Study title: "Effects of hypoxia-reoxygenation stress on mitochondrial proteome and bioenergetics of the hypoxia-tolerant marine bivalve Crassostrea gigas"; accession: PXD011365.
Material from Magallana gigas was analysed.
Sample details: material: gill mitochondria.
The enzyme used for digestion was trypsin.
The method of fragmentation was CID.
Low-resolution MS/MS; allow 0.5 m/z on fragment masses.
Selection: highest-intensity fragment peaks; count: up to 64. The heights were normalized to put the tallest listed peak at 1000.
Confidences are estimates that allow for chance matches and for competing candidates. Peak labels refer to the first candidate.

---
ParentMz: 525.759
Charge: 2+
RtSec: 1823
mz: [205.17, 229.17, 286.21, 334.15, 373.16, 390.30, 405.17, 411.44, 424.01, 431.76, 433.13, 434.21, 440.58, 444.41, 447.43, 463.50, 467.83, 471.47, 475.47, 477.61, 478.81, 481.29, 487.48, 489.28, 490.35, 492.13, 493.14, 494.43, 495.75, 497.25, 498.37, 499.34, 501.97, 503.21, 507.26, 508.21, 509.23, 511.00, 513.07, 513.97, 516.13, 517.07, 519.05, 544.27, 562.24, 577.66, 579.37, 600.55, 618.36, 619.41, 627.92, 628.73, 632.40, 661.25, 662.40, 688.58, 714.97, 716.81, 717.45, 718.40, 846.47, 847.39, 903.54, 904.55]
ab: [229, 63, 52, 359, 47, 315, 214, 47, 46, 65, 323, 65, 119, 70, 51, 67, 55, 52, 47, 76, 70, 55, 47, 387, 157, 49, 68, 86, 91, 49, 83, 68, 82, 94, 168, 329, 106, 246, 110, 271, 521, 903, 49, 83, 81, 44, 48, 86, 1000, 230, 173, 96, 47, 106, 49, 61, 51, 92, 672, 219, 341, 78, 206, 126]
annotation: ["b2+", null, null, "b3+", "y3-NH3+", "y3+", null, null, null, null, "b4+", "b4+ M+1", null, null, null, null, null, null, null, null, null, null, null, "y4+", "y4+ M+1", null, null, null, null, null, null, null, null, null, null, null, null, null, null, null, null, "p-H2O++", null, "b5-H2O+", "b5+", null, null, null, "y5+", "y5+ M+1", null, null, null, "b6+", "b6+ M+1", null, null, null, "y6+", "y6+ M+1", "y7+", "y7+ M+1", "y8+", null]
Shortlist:
1. FGEVEVNEK (99%)
Mods: none | Bond coverage: 6 of 8 | Neutral mass: 1049.503 Da